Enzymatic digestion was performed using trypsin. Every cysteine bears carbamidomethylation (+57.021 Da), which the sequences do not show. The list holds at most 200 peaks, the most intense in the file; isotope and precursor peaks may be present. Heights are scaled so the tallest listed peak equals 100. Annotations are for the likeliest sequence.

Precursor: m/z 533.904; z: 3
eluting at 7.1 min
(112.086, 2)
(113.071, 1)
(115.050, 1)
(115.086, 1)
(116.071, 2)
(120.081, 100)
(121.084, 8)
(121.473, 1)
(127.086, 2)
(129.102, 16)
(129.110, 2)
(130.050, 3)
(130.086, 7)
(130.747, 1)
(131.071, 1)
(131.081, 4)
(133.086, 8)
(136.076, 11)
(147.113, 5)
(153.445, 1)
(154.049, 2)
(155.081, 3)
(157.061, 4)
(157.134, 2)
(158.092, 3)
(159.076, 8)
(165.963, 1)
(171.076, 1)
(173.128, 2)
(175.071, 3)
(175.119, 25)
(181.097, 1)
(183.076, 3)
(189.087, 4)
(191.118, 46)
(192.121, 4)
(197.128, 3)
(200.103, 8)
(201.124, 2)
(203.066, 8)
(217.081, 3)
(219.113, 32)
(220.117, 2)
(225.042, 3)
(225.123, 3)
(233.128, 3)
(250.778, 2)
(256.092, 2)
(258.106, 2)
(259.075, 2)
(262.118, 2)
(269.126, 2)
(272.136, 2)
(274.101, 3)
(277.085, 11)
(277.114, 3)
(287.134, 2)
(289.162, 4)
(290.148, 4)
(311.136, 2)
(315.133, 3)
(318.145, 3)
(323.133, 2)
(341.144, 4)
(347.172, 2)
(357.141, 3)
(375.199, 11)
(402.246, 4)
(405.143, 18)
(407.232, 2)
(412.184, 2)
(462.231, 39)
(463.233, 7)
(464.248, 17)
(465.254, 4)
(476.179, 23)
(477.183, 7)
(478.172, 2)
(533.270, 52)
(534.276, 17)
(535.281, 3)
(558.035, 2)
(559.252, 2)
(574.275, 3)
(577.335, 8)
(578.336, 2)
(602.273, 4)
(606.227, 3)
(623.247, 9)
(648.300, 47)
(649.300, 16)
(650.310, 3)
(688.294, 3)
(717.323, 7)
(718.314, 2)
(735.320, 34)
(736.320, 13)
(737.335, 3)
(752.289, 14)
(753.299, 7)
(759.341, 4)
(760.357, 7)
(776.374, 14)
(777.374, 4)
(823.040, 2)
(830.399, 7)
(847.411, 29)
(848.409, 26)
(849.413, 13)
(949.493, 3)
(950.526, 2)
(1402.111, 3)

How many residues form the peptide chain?
It contains 14 residues.

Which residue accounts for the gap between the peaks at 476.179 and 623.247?
The distance between the peaks is 147.068, which fits the residue mass of phenylalanine (F), 147.068.

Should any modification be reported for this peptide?
Modified: yes (oxidation on M1).

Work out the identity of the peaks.
mz,ion
112.09,immonium R-NH3
120.08,immonium F
121.08,immonium F isotope
131.08,internal-AS-CO
158.09,y1-NH3
159.08,internal-AS
173.13,internal-LS-CO
175.07,internal-SD-CO
175.12,y1
191.12,internal-AF-CO
192.12,internal-AF-CO isotope
200.10,internal-QA
201.12,internal-LS
203.07,internal-SD
219.11,internal-AF
220.12,internal-AF isotope
256.09,internal-SDA-H2O
258.11,internal-EQ
259.08,b2-H2O
274.10,internal-SDA
277.09,b2
287.13,y2-NH3
341.14,b3-CH4SO
347.17,internal-QAF
375.20,y3
405.14,b3
412.18,b4-CH4SO
462.23,y4
463.23,y4 isotope
476.18,b4
477.18,b4 isotope
559.25,b5-CH4SO
606.23,b5-NH3
623.25,b5
648.30,y6
649.30,y6 isotope
688.29,b6-CH4SO
717.32,y7-H2O
718.31,y13-NH3++
735.32,y7
736.32,y7 isotope
752.29,b6
753.30,b6 isotope
830.40,y8-H2O

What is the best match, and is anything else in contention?
M[Oxidation]EQAFELSDASAER, probability 0.99
Looks chimeric with: GCRVEFNSAIGPYK [z=3] - y1 147.11, y3 407.23, y4 464.25, y5 577.34, b5 602.27